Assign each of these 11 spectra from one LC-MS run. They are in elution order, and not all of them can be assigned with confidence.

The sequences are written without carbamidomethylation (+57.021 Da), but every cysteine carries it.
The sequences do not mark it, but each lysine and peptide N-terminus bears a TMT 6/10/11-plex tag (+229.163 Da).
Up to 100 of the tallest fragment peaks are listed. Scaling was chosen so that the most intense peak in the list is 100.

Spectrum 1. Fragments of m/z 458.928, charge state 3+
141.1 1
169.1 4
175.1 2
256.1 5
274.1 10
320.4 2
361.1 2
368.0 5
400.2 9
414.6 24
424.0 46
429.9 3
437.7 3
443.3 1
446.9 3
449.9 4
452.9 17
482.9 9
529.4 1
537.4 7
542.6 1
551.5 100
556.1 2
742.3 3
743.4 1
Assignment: VGPRPVEHPAS (moderate, 80%); else other (very low, 20%)
Measured neutral mass: 1373.762 Da
Peak annotations: 274.1 (y3 +PAS), 446.9 (y8²⁺), 482.9 (b7²⁺), 551.5 (b8²⁺ +H), 400.2 (b9³⁺ +P), 424.0 (b10³⁺ +A), 256.1 (y3-H2O), 437.7 (y8-H2O²⁺), 452.9 (precursor-H2O³⁺)

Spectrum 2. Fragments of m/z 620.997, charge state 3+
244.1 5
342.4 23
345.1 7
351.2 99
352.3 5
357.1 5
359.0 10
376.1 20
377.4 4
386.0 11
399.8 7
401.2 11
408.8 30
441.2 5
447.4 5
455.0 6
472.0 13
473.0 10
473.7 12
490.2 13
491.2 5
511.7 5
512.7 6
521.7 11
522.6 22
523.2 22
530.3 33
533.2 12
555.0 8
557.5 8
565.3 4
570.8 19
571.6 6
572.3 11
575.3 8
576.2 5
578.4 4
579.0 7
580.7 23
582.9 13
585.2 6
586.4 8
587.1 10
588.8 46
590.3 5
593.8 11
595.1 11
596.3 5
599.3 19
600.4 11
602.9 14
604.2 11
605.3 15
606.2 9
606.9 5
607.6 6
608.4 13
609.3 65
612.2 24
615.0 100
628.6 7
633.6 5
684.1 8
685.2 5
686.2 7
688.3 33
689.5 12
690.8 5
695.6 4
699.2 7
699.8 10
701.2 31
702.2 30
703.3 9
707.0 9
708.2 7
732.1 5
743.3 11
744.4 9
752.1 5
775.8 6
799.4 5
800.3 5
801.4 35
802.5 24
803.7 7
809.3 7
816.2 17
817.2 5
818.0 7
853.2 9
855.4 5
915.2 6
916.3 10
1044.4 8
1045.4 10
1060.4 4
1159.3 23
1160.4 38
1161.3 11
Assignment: CNAIINEDPNNK at M+1 (high, 90%); else KDDEVDRDAPSR (very low, 5%)
Measured neutral mass: 1859.969 Da (M+1 peak)
Peak annotations under the best match: 376.1 (y1 +K), 490.2 (y2 +N), 604.2 (y3 +N), 701.2 (y4 +P), 351.2 (y4²⁺), 816.2 (y5 +D), 408.8 (y5²⁺), 530.3 (y7²⁺ +NE), 575.3 (b3 +CNA), 688.3 (b4 +I), 801.4 (b5 +I), 915.2 (b6 +N), 1044.4 (b7 +E), 522.6 (b7²⁺), 1159.3 (b8 +D), 628.6 (b9²⁺ +P), 359.0 (y1-NH3), 472.0 (y2-H2O), 587.1 (y3-NH3 or y8²⁺), 491.2 (y2 isotope), 689.5 (b4 isotope), 817.2 (y5 isotope)

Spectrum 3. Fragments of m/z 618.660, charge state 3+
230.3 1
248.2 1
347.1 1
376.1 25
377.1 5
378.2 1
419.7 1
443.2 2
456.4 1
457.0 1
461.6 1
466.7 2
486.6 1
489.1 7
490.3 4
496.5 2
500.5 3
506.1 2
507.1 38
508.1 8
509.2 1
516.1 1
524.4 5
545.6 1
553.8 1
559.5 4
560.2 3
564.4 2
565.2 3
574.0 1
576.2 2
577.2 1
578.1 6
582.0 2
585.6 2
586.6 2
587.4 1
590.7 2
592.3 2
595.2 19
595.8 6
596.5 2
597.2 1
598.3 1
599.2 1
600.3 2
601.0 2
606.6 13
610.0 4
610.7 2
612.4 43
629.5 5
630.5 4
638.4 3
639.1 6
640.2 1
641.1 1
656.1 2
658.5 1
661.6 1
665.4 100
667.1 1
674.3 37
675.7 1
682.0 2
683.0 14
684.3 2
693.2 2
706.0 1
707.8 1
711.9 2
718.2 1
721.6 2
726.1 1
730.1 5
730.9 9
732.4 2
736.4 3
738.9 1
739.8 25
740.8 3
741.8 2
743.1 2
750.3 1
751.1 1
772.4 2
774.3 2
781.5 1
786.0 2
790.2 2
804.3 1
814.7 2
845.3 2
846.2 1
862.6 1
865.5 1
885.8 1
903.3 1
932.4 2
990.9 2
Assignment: TENSLASGEASAMK (very high, 99%)
Measured neutral mass: 1852.958 Da
Peak annotations: 376.1 (y1 +K), 507.1 (y2 +M), 578.1 (y3 +A), 736.4 (y5 +AS), 774.3 (b5), 466.7 (b7²⁺ +AS), 595.2 (b10²⁺ +GEA), 674.3 (b12²⁺ +SA), 739.8 (b13²⁺ +M), 489.1 (y2-H2O), 730.9 (b13-H2O²⁺), 665.4 (y4 or b12-H2O²⁺), 612.4 (precursor-H2O³⁺), 377.1 (y1 isotope), 508.1 (y2 isotope)

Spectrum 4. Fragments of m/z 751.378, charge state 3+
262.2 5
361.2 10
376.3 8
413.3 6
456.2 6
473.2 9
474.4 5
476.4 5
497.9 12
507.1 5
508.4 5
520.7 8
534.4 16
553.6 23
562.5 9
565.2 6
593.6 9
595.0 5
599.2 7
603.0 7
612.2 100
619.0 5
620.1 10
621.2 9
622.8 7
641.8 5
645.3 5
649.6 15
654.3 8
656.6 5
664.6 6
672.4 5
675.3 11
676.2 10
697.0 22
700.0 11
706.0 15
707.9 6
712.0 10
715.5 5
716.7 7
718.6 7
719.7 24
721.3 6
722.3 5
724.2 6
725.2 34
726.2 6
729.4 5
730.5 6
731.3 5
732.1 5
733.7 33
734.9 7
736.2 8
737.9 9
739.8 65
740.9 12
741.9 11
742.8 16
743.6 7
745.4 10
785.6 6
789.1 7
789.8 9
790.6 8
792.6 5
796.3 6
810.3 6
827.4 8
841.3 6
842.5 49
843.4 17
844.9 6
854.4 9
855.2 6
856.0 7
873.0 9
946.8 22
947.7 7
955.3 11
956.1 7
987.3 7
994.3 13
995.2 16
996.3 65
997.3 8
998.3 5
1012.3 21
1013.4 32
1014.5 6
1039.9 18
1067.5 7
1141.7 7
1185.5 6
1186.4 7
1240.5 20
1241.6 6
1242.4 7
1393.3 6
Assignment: SGVGPSQPTTVGTECGFVSR (very high, 99%)
Measured neutral mass: 2251.112 Da
Peak annotations: 361.2 (y3 +VSR), 565.2 (y5 +GF), 725.2 (y6 +C), 955.3 (y8 +TE), 1012.3 (y9 +G), 706.0 (y13²⁺), 473.2 (b3 +SGV), 842.5 (b7), 1240.5 (b11), 649.6 (b12²⁺ +G), 700.0 (b13²⁺ +T), 873.0 (b16²⁺ +ECG), 946.8 (b17²⁺ +F), 996.3 (b18²⁺ +V), 1039.9 (b19²⁺ +S), 994.3 (y9-H2O), 612.2 (b11-H2O²⁺), 599.2 (a5), 745.4 (precursor-H2O³⁺), 726.2 (y6 isotope), 843.4 (b7 isotope), 956.1 (y8 isotope), 1241.6 (b11 isotope)

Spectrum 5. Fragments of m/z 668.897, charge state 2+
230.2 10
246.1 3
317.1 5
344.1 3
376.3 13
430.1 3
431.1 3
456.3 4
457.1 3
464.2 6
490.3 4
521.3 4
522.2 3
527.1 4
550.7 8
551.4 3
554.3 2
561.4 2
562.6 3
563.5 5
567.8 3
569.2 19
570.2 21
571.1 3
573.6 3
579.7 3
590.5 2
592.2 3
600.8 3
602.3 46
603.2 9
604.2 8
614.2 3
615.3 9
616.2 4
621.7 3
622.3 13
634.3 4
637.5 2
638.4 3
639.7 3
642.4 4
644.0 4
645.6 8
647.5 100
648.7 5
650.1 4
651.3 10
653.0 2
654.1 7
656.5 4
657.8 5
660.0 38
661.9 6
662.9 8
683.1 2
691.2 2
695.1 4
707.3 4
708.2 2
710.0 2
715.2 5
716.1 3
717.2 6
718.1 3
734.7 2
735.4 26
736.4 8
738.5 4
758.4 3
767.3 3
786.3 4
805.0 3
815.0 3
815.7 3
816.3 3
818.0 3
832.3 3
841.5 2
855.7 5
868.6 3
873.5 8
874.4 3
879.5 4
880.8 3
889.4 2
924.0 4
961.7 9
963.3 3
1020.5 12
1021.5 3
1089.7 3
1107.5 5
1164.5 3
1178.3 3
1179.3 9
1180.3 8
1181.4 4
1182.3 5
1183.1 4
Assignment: SFGTLPEK (very high, 99%)
Measured neutral mass: 1335.779 Da
Peak annotations: 376.3 (y1 +K), 602.3 (y3 +PE), 873.5 (y6 +GTL), 1020.5 (y7 +F), 317.1 (b1 +S), 464.2 (b2 +F), 521.3 (b3 +G), 622.3 (b4 +T), 735.4 (b5 +L), 961.7 (b7 +PE), 660.0 (precursor-H2O²⁺), 603.2 (y3 isotope), 736.4 (b5 isotope), 874.4 (y6 isotope), 1021.5 (y7 isotope)

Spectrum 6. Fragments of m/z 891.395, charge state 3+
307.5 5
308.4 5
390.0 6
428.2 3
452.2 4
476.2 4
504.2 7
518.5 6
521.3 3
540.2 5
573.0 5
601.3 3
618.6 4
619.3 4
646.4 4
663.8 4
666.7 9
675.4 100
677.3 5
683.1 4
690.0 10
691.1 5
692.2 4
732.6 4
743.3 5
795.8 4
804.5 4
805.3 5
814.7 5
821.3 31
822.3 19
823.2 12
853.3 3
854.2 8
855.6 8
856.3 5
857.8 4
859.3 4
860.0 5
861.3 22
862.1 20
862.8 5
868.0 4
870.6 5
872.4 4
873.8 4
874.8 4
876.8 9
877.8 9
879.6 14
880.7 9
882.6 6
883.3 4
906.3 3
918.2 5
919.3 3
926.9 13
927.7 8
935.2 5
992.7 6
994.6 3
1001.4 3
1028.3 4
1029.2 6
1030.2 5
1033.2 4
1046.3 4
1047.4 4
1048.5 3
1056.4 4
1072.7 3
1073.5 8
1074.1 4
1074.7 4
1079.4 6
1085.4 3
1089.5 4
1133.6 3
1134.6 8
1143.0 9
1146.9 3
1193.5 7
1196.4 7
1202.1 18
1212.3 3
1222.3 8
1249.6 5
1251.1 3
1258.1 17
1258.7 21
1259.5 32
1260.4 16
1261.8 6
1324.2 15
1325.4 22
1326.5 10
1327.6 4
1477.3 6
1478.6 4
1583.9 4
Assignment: CQTAMPQYDCVWCEGERPR (very high, 99%)
Measured neutral mass: 2671.163 Da
Peak annotations: 877.8 (y13²⁺), 390.0 (b1 +C), 690.0 (b4 +QTA), 821.3 (b5 +M), 918.2 (b6 +P), 1046.3 (b7 +Q), 1324.2 (b9 +YD), 1028.3 (b7-H2O), 876.8 (b12-NH3²⁺ or b12-H2O²⁺), 691.1 (b4 isotope), 822.3 (b5 isotope), 919.3 (b6 isotope)

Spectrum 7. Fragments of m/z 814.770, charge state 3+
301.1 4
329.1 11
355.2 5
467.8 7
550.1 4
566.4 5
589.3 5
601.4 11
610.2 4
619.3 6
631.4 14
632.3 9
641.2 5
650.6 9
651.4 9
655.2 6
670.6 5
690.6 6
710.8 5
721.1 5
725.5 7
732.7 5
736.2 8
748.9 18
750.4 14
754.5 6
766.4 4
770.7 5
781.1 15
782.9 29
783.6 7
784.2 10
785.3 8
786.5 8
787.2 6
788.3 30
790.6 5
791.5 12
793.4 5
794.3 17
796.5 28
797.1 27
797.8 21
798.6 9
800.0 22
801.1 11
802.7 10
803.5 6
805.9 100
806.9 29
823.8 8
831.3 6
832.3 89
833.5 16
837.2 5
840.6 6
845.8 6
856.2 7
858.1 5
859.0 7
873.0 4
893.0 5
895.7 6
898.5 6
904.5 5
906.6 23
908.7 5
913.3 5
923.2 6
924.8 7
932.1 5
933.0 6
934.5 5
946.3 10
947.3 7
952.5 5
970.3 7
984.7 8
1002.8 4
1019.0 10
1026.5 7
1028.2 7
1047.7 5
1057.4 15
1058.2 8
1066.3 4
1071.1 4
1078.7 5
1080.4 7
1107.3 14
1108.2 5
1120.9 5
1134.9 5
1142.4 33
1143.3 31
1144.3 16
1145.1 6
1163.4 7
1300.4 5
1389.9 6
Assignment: VFLQDNPTRPTSPEAGNTLR (very high, 99%)
Measured neutral mass: 2441.288 Da
Peak annotations: 631.4 (y6), 1142.4 (y11), 748.9 (y14²⁺ +PTR), 805.9 (y15²⁺ +N), 1057.4 (y19²⁺), 329.1 (b1 +V), 589.3 (b3 +FL), 832.3 (b5 +QD), 946.3 (b6 +N), 750.4 (b11²⁺), 793.4 (b12²⁺ +S), 906.6 (b14²⁺ +PE), 301.1 (a1), 833.5 (b5 isotope), 947.3 (b6 isotope)

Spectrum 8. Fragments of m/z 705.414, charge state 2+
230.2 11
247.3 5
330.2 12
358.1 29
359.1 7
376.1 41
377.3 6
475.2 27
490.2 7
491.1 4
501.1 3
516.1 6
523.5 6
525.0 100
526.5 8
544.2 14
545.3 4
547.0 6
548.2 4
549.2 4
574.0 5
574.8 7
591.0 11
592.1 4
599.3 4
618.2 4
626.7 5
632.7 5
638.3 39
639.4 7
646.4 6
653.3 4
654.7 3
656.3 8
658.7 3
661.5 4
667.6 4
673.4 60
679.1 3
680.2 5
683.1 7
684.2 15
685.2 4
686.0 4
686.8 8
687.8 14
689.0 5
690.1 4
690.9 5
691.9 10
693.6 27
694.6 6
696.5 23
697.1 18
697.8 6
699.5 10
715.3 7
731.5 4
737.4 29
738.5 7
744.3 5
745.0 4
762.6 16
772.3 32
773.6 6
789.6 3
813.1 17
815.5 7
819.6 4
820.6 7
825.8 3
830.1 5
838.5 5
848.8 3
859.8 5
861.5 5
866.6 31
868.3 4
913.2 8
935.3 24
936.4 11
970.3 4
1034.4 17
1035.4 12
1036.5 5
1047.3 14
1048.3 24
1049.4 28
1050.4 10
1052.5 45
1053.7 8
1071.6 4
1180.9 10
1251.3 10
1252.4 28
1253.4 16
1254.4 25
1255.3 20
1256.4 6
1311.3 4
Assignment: QWEVYVK (very high, 99%)
Measured neutral mass: 1408.813 Da
Peak annotations: 376.1 (y1 +K), 475.2 (y2 +V), 638.3 (y3 +Y), 737.4 (y4 +V), 866.6 (y5 +E), 1052.5 (y6 +W), 358.1 (b1 +Q), 544.2 (b2 +W), 673.4 (b3 +E), 772.3 (b4 +V), 935.3 (b5 +Y), 1034.4 (b6 +V), 656.3 (b3-NH3), 330.2 (a1), 696.5 (precursor-H2O²⁺), 377.3 (y1 isotope), 545.3 (b2 isotope), 639.4 (y3 isotope), 738.5 (y4 isotope), 936.4 (b5 isotope), 1035.4 (b6 isotope), 1053.7 (y6 isotope)

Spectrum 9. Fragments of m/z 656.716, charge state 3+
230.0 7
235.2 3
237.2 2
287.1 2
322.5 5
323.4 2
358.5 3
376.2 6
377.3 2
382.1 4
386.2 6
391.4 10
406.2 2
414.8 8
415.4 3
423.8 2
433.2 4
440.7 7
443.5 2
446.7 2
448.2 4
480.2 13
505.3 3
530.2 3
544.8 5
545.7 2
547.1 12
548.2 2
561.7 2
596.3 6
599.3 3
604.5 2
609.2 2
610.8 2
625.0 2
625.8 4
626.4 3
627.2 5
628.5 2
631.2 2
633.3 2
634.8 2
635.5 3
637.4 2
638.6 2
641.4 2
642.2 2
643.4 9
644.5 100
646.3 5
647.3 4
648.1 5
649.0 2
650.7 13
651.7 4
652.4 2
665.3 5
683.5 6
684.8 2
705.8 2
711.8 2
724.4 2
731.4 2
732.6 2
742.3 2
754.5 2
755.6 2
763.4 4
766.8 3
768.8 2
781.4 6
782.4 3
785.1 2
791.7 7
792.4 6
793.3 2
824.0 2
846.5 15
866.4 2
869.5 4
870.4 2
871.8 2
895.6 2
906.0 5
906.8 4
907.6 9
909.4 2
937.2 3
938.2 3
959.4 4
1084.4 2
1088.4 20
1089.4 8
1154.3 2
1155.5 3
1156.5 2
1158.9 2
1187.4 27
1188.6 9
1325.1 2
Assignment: GVPISYLEVHPNGK (very high, 99%)
Measured neutral mass: 1967.126 Da
Peak annotations: 376.2 (y1 +K), 433.2 (y2 +G), 547.1 (y3 +N), 644.5 (y4 +P), 781.4 (y5 +H), 391.4 (y5²⁺), 505.3 (y7²⁺ +EV), 643.4 (y9²⁺ +YL), 287.1 (b1 +G), 386.2 (b2 +V), 596.3 (b4 +PI), 683.5 (b5 +S), 846.5 (b6 +Y), 959.4 (b7 +L), 480.2 (b7²⁺), 1088.4 (b8 +E), 544.8 (b8²⁺), 1187.4 (b9 +V), 530.2 (y3-NH3), 763.4 (y5-H2O), 650.7 (precursor-H2O³⁺), 377.3 (y1 isotope), 548.2 (y3 isotope), 782.4 (y5 isotope), 1089.4 (b8 isotope)

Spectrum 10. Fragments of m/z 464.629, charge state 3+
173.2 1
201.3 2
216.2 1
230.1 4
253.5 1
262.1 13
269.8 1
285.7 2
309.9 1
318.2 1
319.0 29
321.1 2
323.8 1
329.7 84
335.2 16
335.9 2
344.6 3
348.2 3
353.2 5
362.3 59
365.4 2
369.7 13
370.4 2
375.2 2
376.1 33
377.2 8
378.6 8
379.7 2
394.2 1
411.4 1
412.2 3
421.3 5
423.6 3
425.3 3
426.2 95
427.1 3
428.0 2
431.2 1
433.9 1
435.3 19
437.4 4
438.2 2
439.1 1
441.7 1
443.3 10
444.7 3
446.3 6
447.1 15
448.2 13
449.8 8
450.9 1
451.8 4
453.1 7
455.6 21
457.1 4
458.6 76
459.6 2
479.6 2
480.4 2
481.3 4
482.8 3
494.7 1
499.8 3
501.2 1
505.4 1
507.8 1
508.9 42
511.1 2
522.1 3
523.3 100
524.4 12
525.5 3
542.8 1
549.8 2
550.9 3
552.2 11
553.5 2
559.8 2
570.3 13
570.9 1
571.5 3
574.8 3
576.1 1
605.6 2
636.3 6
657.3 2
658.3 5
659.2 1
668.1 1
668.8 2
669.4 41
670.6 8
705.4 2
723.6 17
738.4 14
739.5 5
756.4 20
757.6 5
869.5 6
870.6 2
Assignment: VQLVSIM(ox)K (very high, 99%)
Measured neutral mass: 1390.865 Da
Peak annotations: 376.1 (y1 +K), 523.3 (y2 +M(ox)), 262.1 (y2²⁺), 636.3 (y3 +I), 319.0 (y3²⁺), 362.3 (y4²⁺ +S), 457.1 (b2 +VQ), 570.3 (b3 +L), 669.4 (b4 +V), 335.2 (b4²⁺), 756.4 (b5 +S), 378.6 (b5²⁺), 869.5 (b6 +I), 435.3 (b6²⁺), 508.9 (b7²⁺ +M(ox)), 552.2 (b3-H2O), 738.4 (b5-H2O), 369.7 (b5-H2O²⁺), 426.2 (b6-H2O²⁺), 458.6 (precursor-H2O³⁺), 377.2 (y1 isotope), 524.4 (y2 isotope), 739.5 (b5-H2O isotope), 870.6 (b6 isotope)

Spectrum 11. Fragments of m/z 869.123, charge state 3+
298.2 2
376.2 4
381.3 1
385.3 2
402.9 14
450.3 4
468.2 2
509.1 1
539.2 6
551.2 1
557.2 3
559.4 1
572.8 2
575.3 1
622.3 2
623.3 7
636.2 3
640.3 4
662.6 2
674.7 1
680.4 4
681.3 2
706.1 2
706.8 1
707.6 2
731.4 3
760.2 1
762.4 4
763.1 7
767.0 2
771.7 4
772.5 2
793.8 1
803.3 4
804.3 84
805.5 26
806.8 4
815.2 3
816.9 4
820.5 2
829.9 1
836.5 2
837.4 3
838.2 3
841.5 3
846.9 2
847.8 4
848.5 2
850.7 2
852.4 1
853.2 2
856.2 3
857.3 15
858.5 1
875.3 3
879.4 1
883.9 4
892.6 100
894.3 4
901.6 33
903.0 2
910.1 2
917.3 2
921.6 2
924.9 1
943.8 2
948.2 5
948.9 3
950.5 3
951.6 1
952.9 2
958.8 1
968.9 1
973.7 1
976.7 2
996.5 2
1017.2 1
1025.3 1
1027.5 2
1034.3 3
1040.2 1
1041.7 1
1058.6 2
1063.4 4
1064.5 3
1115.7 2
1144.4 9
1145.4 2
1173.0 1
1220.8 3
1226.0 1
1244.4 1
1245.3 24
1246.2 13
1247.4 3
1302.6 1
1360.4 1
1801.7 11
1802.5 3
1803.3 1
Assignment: CVACNNPVTPSLSTAPPSFK (very high, 99%)
Measured neutral mass: 2604.347 Da
Peak annotations: 376.2 (y1 +K), 804.3 (y5), 402.9 (y5²⁺), 875.3 (y6 +A), 1063.4 (y8 +ST), 731.4 (y12²⁺), 948.2 (b6), 1144.4 (b8 +PV), 1245.3 (b9 +T), 815.2 (b13²⁺), 1801.7 (b15 +TA), 901.6 (b15²⁺), 857.3 (y6-H2O), 892.6 (b15-H2O²⁺), 805.5 (y5 isotope), 1064.5 (y8 isotope), 1145.4 (b8 isotope), 1246.2 (b9 isotope)

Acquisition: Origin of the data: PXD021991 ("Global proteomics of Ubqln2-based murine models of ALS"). The study's record names Homo sapiens and Mus musculus. Urea lysis, reduction/alkylation, methanol-chloroform precipitation, LysC/trypsin digestion, TMT10-plex labelling, basic-pH reversed-phase fractionation (12 fractions), nanoLC C18 with SPS-MS3 on an Orbitrap Fusion. Sample details: material: hippocampus; tmt channels: Ubqln2 knockout and wild type littermates mixed; method: TMT10-plex SPS-MS3, Orbitrap Fusion; fraction: 12. Proteins were cut into peptides with trypsin. Fragmentation was carried out by CID. Expect fragment mass errors of up to 0.5 m/z.